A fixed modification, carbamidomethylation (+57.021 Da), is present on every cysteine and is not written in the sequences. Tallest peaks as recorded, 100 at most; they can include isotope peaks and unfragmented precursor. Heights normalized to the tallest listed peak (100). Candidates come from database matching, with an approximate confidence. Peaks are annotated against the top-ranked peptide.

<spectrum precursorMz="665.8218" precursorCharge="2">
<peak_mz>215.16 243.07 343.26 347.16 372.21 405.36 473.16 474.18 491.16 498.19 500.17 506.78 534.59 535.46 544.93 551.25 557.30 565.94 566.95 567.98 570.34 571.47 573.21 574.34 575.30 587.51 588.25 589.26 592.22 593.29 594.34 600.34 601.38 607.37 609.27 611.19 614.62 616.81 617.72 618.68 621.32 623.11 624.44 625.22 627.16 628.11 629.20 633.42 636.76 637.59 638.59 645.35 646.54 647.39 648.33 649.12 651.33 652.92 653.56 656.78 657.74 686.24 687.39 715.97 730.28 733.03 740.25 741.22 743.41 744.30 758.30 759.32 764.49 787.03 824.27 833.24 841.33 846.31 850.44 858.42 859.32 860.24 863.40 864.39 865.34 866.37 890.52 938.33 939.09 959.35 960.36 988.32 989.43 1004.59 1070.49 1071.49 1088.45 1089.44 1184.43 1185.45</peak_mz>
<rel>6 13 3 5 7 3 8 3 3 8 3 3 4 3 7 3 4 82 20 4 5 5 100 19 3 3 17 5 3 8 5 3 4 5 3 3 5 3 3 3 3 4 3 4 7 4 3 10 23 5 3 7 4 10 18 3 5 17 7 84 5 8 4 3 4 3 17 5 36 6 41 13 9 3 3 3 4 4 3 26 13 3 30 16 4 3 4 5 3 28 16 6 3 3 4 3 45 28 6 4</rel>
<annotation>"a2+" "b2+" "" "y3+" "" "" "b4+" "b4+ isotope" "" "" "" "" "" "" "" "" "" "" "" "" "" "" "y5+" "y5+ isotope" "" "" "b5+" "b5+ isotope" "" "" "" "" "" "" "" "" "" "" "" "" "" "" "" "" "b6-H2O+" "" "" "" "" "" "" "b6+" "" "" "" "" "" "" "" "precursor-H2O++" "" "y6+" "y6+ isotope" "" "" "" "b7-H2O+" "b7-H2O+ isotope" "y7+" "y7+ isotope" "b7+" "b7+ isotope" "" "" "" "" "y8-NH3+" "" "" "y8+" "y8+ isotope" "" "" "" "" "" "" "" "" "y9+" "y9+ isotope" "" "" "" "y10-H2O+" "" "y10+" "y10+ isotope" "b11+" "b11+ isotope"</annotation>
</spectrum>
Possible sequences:
1) LEETDGLPEAEK | high, 99%
Modified residues: none
Formula: C56H91N13O24
Intensity explained: 55%
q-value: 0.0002
Stretches of unproven order: L1-E2, P8-E9, A10-E11

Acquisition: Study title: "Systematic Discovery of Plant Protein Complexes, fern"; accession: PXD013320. Species sampled: Ceratopteris richardii. Sample details: run type: fraction series; material: frond extract; extract: native extract, size exclusion chromatography. The digestion used trypsin. The measurements were made on Orbitrap Fusion. The fragment scans are low resolution (about ±0.5 m/z).